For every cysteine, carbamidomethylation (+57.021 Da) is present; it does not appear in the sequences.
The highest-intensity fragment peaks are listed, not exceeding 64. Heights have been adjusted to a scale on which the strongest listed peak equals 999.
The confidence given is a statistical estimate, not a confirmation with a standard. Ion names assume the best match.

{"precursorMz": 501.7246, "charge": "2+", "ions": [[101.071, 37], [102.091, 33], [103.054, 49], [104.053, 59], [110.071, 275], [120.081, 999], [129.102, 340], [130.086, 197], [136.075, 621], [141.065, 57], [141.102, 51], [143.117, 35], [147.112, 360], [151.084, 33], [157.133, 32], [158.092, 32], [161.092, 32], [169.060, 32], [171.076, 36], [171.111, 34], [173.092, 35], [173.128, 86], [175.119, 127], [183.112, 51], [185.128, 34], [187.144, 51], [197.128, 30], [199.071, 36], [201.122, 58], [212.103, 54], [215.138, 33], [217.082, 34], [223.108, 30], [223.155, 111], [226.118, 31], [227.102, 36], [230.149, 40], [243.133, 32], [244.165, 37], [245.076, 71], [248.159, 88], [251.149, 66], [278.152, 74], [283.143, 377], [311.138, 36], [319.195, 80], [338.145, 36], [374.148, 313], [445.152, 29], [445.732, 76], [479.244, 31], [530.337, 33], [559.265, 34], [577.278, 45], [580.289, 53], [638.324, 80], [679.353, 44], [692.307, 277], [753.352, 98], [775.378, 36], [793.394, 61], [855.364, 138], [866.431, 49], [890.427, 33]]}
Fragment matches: 147.112 is y1; 248.159 is y2; 319.195 is y3; 577.278 is y5; 692.307 is y6; 855.364 is y7; 311.138 is b2; 129.102 is y1-18; 130.086 is y1-17; 230.149 is y2-18; 559.265 is y5-18; 338.145 is y6-17^2; 283.143 is a2; 173.092 is AT internal; 217.082 is DE-28 internal; 245.076 is DE internal; 445.152 is DEEA internal; 120.081 is F immonium; 136.075 is Y immonium
Candidate: FYDEEATK (99%)
Mods: none; Chemical formula: C45H63N9O17; Theoretical neutral mass: 1001.4342 Da; Mass error: +0.5 ppm; Intensity explained: 59%; Order taken from the database: none

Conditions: The protein sample was treated with trypsin for digestion. MS/MS acquired on Q Exactive. Multiply charged fragments may be listed at their singly charged m/z, since the data were charge-deconvoluted.